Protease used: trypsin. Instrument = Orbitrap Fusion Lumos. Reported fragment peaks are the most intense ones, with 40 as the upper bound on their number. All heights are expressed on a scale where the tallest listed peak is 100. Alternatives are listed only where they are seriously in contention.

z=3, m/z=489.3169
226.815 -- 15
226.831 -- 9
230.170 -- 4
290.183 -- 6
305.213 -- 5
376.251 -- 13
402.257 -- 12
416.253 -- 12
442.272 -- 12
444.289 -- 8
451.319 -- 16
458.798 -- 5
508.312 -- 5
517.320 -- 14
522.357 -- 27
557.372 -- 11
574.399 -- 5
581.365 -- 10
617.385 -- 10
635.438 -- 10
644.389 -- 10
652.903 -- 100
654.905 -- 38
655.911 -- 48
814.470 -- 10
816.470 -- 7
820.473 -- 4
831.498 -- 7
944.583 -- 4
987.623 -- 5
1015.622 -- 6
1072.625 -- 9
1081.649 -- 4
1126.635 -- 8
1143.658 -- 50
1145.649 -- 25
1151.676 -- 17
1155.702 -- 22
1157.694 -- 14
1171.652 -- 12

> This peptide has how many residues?
Residues: 7.

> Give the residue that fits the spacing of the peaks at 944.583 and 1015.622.
For a gap of 71.039, the match is alanine (A), with residue mass 71.037.

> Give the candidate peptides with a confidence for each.
[TMTpro]-RLQELAK[TMTpro]
Estimated probability: 85%
Competing matches: [TMTpro]-RIQELAK[TMTpro], probability 10%
The I/L forms fit the peaks equally well.

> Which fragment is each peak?
intact tag 305.213
b4^2 416.253
y1 451.319
b6^2 508.312
y2 522.357
b2-NH3 557.372
b2 574.399
y3 635.438
b4-NH3 814.470
b4 831.498
b5 944.583
y6-H2O 987.623
b6 1015.622

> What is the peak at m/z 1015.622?
That's b6 at m/z 1015.622, in other words the first 6 residues (RLQELA), charge 1+.